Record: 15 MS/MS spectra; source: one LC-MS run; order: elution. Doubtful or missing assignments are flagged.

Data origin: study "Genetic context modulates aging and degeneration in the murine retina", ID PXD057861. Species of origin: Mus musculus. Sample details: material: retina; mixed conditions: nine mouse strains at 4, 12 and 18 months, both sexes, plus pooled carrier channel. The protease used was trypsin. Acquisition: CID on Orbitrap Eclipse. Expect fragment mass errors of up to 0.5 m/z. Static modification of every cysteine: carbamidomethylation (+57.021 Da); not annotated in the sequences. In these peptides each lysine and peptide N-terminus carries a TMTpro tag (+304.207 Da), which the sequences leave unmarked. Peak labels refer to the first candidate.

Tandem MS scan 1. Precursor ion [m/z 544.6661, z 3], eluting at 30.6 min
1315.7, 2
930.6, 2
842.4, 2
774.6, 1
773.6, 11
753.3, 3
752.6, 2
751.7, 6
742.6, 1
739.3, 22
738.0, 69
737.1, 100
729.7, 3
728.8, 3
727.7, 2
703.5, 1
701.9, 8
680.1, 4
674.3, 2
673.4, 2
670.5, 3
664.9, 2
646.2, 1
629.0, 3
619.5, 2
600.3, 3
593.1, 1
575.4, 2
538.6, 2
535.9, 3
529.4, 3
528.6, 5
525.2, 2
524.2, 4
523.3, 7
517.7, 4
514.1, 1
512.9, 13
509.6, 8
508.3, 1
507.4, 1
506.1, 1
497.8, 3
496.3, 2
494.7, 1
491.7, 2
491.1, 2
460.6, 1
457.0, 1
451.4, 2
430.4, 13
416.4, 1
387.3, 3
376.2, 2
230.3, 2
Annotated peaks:
y5^2: 387.3
b6^2: 430.4
y1: 451.4
y10^2: 629.0
y5: 773.6
y5 13C: 774.6
Peptide call: AAQAGRPGPAK (90%)
Error: +0.0 ppm
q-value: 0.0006
Protein: Serine/threonine-protein kinase VRK1 (Vrk1, Q80X41)
Residues: 6-16
Order taken from the database: A2-R6, P7-A10

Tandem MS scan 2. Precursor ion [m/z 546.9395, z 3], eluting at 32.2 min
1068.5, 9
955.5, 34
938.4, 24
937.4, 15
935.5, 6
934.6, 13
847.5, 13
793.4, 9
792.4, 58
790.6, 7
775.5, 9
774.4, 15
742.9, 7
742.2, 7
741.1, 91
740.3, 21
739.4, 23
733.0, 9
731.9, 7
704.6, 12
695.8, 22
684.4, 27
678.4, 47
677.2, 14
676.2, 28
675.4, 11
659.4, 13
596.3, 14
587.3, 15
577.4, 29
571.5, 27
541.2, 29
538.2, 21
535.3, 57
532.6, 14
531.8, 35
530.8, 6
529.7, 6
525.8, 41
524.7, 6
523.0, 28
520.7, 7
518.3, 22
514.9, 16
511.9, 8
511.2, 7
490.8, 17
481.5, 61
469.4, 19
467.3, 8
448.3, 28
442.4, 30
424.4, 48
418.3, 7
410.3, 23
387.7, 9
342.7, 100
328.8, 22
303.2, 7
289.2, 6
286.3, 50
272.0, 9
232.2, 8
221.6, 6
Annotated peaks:
b1^2: 221.6
y2: 232.2
b2^2: 286.3
y5^2: 289.2
b3^2: 342.7
b4^2: 424.4
b1: 442.4
y4: 448.3
b5^2: 481.5
b6-18^2: 523.0
y9-18^2: 525.8
b6^2: 531.8
precursor-18^3: 541.2
b2: 571.5
y5: 577.4
b7-18^2: 587.3
b7^2: 596.3
y6: 678.4
b3: 684.4
b9^2: 704.6
b10^2: 733.0
y7-18: 774.4
y7-18 13C: 775.5
y7: 792.4
y7 13C: 793.4
b4: 847.5
y8-17: 938.4
y8: 955.5
y9: 1068.5
Peptide call: HELYNTESEGR (99%)
Error: -0.2 ppm
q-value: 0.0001
Order taken from the database: S8-E9

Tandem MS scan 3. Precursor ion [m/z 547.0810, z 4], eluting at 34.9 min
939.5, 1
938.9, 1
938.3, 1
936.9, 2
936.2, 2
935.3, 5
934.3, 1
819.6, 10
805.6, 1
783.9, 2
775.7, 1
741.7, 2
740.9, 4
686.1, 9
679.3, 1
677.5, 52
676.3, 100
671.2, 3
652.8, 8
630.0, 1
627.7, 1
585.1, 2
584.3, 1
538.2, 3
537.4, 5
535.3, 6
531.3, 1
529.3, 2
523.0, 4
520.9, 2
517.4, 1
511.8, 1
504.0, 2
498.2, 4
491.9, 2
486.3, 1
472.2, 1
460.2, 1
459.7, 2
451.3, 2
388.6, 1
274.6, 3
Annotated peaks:
y2^2: 274.6
y1: 451.3
y4: 676.3
y4 13C: 677.5
b11^2: 819.6
Peptide call: GKGNRPGYAGAPK (80%)

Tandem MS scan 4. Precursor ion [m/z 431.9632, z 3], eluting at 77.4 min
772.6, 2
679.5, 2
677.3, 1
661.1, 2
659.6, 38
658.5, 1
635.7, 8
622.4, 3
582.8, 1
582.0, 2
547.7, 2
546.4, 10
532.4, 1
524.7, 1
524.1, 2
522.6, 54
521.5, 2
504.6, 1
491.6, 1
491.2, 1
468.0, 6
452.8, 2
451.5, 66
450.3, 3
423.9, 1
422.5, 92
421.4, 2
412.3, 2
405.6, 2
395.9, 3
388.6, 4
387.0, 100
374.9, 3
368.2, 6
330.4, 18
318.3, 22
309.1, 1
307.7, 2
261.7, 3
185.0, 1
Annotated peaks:
y3^2: 318.3
b4^2: 330.4
y4^2: 374.9
b5^2: 387.0
b6^2: 422.5
y1: 451.5
y2: 522.6
b3: 546.4
y3: 635.7
b4: 659.6
b5: 772.6
Peptide call: GAIILAK (95%)
Error: +0.1 ppm
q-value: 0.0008
Order taken from the database: G1-I3

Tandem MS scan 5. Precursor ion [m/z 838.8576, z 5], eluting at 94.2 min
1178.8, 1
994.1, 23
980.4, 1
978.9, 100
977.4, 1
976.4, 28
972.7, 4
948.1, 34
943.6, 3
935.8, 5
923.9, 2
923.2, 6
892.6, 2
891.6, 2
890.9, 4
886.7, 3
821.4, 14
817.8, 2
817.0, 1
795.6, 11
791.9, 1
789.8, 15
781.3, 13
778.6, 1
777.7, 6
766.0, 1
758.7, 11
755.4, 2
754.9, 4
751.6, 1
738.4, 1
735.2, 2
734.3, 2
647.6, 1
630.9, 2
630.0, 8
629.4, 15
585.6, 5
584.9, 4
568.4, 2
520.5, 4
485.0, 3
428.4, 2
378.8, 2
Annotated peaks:
y9^2: 629.4
y11^2: 758.7
b17^3: 789.8
b20^3: 892.6
b6-18: 943.6
y15^2: 948.1
b22^3: 978.9
Peptide call: TAWLQGGLAHKPAPEEAPPDEEPPKEVLAEA (85%)
Error: -0.0 ppm
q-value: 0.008
Protein: Rod outer segment membrane protein 1 (Rom1, P32958)
Residues: 321-351
Order taken from the database: T1-E16, P18-D20, P23-A31

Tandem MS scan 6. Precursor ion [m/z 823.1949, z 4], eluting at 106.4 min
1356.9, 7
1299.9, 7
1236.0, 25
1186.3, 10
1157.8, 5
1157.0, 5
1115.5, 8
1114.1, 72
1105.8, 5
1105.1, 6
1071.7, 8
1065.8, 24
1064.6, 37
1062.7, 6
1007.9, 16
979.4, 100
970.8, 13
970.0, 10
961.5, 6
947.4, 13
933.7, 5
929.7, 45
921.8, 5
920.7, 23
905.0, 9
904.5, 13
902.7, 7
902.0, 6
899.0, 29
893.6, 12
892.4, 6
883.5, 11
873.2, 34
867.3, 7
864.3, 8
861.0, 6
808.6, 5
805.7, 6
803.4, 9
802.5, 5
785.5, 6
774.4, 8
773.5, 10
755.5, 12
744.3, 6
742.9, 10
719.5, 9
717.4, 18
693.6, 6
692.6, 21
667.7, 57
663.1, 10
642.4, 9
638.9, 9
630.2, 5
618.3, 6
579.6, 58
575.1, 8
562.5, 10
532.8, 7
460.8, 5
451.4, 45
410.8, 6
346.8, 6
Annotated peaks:
y1: 451.4
y2-17: 562.5
y7^2: 575.1
y2: 579.6
b3: 618.3
y8^2: 638.9
b10^2: 663.1
y9^2: 667.7
y3: 692.6
y3 13C: 693.6
y10^2: 717.4
b4: 719.5
y11^2: 773.5
y4-18: 802.5
b12^2: 808.6
b13^2: 873.2
y13^2: 902.0
b6 or b14-18^2: 920.7
b14^2: 929.7
y5: 933.7
b15-18^2: 970.0
b15^2: 979.4
b16^2: 1007.9
b17-18^2: 1062.7
b8: 1064.6
b17^2: 1071.7
b20^2: 1236.0
b21^2: 1299.9
Peptide call: AELTNSGSPYYQELVGQSQLQLQK (99%)
Error: +0.5 ppm
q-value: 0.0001
Protein: Interphotoreceptor matrix proteoglycan 1 (Impg1, Q8R1W8)
Residues: 252-275
Order taken from the database: A1-L3, N5-S8, P9-Y10, S18-Q19

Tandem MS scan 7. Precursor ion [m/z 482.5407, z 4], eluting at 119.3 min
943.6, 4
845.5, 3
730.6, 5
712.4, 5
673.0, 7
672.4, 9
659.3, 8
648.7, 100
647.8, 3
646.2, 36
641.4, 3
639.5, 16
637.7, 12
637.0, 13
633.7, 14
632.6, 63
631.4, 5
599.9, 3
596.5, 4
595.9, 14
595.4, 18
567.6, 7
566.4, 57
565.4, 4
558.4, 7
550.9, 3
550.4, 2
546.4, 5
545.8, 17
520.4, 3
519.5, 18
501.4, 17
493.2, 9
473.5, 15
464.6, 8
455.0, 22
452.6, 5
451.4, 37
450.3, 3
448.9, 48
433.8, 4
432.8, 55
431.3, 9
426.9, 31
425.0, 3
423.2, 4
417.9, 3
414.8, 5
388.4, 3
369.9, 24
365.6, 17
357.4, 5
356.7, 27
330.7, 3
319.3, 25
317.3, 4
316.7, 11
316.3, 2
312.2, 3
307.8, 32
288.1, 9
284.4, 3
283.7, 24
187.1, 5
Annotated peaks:
y2^2: 283.7
y3^2: 319.3
y4^2: 369.9
y1: 451.4
y1 13C: 452.6
y6^2: 493.2
b2-18: 501.4
b2: 519.5
b2 13C: 520.4
b7^2: 545.8
y7^2: 550.4
y2: 566.4
y2 13C: 567.6
b8^2: 595.4
y8^2: 599.9
b3: 632.6
b3 13C: 633.7
b9-18^2: 637.0
y9-18^2: 639.5
b9^2: 646.2
y9^2: 648.7
Peptide call: ITLPVDFVTADK (99%)
Error: +0.7 ppm
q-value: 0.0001
Protein: Phosphoglycerate kinase 1 (Pgk1, P09411)
Residues: 280-291
Order taken from the database: I1-T2

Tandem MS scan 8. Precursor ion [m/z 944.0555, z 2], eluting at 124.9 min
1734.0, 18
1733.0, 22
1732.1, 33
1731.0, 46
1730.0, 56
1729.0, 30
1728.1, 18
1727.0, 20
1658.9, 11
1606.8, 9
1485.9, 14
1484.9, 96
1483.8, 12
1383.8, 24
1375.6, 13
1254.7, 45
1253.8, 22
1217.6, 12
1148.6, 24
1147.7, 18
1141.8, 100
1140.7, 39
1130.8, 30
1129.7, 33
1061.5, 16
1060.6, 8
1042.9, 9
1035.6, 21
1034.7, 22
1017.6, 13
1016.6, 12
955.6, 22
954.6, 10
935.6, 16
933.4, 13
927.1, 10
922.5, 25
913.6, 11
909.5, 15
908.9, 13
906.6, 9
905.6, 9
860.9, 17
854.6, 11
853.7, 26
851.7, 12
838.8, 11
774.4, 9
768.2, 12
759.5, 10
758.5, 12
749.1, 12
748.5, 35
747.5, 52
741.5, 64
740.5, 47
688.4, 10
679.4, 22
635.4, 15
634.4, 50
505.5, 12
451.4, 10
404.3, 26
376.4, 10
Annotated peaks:
a1: 376.4
b1: 404.3
b2: 505.5
b3: 634.4
b3 13C: 635.4
y7: 740.5
b4: 747.5
y8: 853.7
y8 13C: 854.6
a5: 905.6
y9: 954.6
b6-18: 1016.6
b6: 1034.7
b7-18: 1129.7
y10: 1140.7
b7: 1147.7
y11: 1253.8
y13: 1483.8
Peptide call: VTEIWTLPLVAGQR (99%)
Error: +0.8 ppm
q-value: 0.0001
Protein: Retinol-binding protein 3 (Rbp3, P49194)
Residues: 818-831
Order taken from the database: P8-R14

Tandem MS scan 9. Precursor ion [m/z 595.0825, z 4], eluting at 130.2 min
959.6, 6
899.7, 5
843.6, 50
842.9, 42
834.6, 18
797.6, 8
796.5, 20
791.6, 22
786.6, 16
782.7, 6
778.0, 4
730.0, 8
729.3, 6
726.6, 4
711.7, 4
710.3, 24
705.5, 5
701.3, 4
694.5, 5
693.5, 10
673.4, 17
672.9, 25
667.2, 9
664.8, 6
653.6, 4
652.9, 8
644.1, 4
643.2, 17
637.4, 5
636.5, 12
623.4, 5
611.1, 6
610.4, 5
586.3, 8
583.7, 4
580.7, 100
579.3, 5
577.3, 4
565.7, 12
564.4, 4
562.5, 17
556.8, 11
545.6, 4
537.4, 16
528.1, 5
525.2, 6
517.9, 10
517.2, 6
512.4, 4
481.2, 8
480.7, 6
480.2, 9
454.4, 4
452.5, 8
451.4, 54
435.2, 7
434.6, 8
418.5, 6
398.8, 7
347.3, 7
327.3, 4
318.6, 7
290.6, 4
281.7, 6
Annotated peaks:
b1: 418.5
y1: 451.4
y1 13C: 452.5
a2 or b6^2: 537.4
y2-18: 562.5
y2: 580.7
b8^2: 623.4
b3: 636.5
b3 13C: 637.4
y9^2: 652.9
b9^2: 672.9
y3: 693.5
y3 13C: 694.5
y10^2: 710.3
b11^2: 786.6
y11^2: 791.6
b4: 796.5
b4 13C: 797.6
b12^2: 842.9
b13^2: 899.7
b5: 959.6
Peptide call: LFACYNDGVINLLEK (99%)
Error: +0.0 ppm
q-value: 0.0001
Protein: Clathrin coat assembly protein AP180 (Snap91, Q61548)
Residues: 207-221
Order taken from the database: F2-A3, D7-G8, I10-N11

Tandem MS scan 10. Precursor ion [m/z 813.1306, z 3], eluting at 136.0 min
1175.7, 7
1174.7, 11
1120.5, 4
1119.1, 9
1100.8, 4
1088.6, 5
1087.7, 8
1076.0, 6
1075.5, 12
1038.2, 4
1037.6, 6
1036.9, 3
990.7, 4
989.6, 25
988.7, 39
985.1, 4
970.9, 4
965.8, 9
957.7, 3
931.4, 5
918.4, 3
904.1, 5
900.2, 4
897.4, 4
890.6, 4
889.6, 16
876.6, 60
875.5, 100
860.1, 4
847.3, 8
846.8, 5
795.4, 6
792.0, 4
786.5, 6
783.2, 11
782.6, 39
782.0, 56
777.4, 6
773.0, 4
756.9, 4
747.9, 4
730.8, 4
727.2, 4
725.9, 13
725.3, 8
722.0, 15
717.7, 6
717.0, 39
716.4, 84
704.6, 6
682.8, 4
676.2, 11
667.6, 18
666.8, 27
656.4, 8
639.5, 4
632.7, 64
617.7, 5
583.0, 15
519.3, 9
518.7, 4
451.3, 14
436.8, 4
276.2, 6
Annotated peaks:
y3: 451.3
b8^2: 583.0
b9^2: 632.7
b10-18^2: 666.8
b10^2: 676.2
b11-18^2: 716.4
b11^2: 725.3
b12-18^2: 773.0
b12^2: 782.0
y8: 875.5
y8 13C: 876.6
b6: 889.6
b6 13C: 890.6
b16^2: 965.8
b17-18^2: 985.1
y9: 988.7
y9 13C: 989.6
b18^2: 1075.5
y10: 1087.7
y10 13C: 1088.6
y11: 1174.7
y11 13C: 1175.7
Peptide call: ALVDSVFQVSVLPGNVGYLR (90%)
Error: -0.1 ppm
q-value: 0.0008
Protein: Retinol-binding protein 3 (Rbp3, P49194)
Residues: 422-441
Order taken from the database: A1-V6, F7-Q8, P13-V16, L19-R20

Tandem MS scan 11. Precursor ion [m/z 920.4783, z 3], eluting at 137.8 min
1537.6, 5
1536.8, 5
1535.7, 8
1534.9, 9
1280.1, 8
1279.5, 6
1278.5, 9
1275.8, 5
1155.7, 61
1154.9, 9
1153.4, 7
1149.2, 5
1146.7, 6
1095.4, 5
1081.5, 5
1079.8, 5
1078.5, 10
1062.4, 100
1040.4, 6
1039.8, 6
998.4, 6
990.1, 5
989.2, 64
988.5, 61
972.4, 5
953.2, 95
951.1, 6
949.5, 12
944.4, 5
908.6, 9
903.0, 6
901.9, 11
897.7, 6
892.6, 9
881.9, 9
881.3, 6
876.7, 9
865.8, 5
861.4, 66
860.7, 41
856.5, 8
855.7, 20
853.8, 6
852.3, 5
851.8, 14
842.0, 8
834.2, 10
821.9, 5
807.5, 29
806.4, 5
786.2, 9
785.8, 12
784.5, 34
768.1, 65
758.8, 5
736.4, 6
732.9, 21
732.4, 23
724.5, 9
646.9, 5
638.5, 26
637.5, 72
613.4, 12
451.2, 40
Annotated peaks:
y1: 451.2
y7^2: 613.4
y2: 637.5
y2 13C: 638.5
b11^2: 732.4
b12-18^2: 758.8
b12^2: 768.1
y3: 784.5
b5: 834.2
b13-18^2: 851.8
y4: 855.7
y4 13C: 856.5
b13^2: 861.4
b14-18^2 or y5-18: 908.6
b6: 949.5
b15^2: 953.2
b16^2: 988.5
b17^2: 1062.4
b7: 1078.5
b18^2: 1154.9
b9: 1278.5
b9 13C: 1279.5
b12: 1534.9
Peptide call: TLADEDEAEQGAWLAAFWK (99%)
Error: +1.1 ppm
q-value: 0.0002
Protein: RNA cytidine acetyltransferase (Nat10, Q8K224)
Residues: 751-769
Order taken from the database: T1-E5, A8-E9, Q10-G11, L14-A15

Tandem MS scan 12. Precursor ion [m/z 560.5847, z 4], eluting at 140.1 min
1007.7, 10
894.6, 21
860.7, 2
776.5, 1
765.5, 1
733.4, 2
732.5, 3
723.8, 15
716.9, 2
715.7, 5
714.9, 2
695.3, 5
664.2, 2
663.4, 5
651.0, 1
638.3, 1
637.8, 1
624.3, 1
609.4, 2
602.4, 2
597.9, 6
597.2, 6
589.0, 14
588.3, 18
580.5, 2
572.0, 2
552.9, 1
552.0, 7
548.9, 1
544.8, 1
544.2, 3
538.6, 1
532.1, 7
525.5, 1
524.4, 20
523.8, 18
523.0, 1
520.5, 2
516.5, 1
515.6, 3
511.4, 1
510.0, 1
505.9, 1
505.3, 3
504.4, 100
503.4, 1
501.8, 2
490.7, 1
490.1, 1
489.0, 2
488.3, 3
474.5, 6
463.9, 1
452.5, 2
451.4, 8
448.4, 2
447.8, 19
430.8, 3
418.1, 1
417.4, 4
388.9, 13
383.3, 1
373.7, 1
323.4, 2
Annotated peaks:
b5^2: 388.9
y1: 451.4
y1 13C: 452.5
b8^2: 523.8
b9^2: 580.5
y9-18^2: 588.3
b4: 663.4
b4 13C: 664.2
y12-18^2 or y12-17^2: 723.8
y12^2: 732.5
Peptide call: SLSALGNVISALAEGTK (90%)
Error: +0.7 ppm
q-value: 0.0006
Order taken from the database: S1-A4, G6-V8, S10-T16

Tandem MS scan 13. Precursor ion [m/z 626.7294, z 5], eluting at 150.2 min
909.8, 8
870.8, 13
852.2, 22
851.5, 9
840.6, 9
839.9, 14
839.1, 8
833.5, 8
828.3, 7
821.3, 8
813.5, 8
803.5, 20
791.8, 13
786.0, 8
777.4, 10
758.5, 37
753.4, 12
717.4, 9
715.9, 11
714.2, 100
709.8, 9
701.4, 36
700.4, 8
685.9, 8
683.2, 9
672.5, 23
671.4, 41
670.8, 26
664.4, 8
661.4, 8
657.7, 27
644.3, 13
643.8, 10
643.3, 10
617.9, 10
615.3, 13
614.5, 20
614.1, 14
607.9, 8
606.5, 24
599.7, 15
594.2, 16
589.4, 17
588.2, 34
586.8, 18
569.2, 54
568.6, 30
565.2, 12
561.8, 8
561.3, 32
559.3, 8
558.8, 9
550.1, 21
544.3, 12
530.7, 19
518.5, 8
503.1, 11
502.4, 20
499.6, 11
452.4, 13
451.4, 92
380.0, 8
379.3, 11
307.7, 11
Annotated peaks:
b5^2: 380.0
y1: 451.4
y1 13C: 452.4
b3: 588.2
y2: 614.5
y3: 671.4
y3 13C: 672.5
b4: 701.4
y10^2: 714.2
b5: 758.5
y12^2: 821.3
Peptide call: GPELGPETSMEGDVLDTLEALGYK (90%)
Error: +0.7 ppm
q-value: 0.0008
Protein: Protein FAM98B (Fam98b, Q80VD1)
Residues: 3-26
Order taken from the database: G1-E3, P6-G12, D13-V14, L15-L21

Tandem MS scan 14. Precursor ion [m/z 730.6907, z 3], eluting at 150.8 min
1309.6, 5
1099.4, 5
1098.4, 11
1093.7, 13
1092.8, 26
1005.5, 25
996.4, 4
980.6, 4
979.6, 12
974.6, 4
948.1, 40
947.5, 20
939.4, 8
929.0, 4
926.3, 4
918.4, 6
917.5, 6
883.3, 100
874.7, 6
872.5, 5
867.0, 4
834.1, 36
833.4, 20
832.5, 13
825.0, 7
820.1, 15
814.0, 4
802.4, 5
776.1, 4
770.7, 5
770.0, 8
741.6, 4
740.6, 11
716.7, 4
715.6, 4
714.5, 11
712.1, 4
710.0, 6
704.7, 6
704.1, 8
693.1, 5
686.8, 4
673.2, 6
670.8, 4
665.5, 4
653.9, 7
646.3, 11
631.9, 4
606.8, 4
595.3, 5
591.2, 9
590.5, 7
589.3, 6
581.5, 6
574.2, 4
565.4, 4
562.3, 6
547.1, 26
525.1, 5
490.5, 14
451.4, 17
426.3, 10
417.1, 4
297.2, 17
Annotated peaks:
y2: 297.2
y3: 426.3
b6^2: 490.5
y4: 525.1
b7^2: 547.1
b8^2: 590.5
b3 or b9-18^2: 646.3
b10^2: 712.1
b11^2: 740.6
b5: 832.5
b12^2: 833.4
b13^2: 883.3
b14^2: 947.5
b6: 979.6
b6 13C: 980.6
b7: 1092.8
b7 13C: 1093.7
y9: 1098.4
y9 13C: 1099.4
Peptide call: EVIDAFISENGWVEDY (90%)
Error: +0.6 ppm
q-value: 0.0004
Protein: E3 ubiquitin-protein ligase CHIP (Stub1, Q9WUD1)
Residues: 289-304
Order taken from the database: E1-A5, E9-N10, D15-Y16

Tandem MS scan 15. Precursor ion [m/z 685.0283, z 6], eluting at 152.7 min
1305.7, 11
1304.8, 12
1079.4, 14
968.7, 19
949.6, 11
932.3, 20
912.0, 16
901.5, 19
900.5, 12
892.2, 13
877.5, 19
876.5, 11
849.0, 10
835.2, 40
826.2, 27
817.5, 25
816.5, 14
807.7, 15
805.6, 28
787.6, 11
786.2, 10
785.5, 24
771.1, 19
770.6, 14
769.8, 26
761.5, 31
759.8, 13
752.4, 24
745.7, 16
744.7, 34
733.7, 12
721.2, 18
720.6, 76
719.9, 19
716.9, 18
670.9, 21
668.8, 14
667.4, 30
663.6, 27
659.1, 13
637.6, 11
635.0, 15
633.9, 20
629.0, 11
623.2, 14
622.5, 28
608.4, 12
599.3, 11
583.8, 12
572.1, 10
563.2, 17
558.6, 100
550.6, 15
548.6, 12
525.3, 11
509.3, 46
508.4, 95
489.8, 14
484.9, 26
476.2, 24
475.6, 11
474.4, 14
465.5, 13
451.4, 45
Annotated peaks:
y1: 451.4
y2: 508.4
y8^2: 558.6
y11^2: 744.7
b5-18: 787.6
b5: 805.6
b6: 968.7
Peptide call: LGDNTYPFLLTFPDYLPCSVMLQPAPQDVGK (90%)
Error: +0.6 ppm
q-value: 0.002
Protein: S-arrestin (Sag, P20443)
Residues: 112-142
Order taken from the database: L1-T5, P7-V20, M21-Q23, P24-V29